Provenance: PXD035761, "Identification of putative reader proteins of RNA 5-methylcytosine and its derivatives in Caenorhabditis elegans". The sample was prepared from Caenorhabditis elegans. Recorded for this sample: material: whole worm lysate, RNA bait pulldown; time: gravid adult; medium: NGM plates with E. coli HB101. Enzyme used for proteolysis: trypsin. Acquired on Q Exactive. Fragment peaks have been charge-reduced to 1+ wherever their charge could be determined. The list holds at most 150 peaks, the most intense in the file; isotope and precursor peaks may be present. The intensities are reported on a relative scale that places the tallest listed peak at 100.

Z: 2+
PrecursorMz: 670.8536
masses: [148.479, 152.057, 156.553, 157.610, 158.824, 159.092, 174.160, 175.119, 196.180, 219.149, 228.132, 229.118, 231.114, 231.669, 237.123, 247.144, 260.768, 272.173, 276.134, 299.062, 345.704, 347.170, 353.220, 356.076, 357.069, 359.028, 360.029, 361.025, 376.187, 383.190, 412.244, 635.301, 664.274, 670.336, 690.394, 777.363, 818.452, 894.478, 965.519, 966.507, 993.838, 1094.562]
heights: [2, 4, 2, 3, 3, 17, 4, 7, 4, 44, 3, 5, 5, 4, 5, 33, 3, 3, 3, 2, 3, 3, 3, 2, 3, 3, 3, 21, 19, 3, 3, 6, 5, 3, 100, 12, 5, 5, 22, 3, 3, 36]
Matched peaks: 175.119 [y1 +R], 690.394 [y6], 345.704 [y6++], 818.452 [y7 +Q], 965.519 [y8 +F], 1094.562 [y9 +E], 247.144 [b2 +FV], 376.187 [b3 +E], 219.149 [a2], 229.118 [int(VE)], 276.134 [int(FQ)], 353.220 [int(PAAI)]
Call: FVEFQPAAIYR 99%
Modified residues: none
Calculated mass: 1339.6925 Da
Error: +0.1 ppm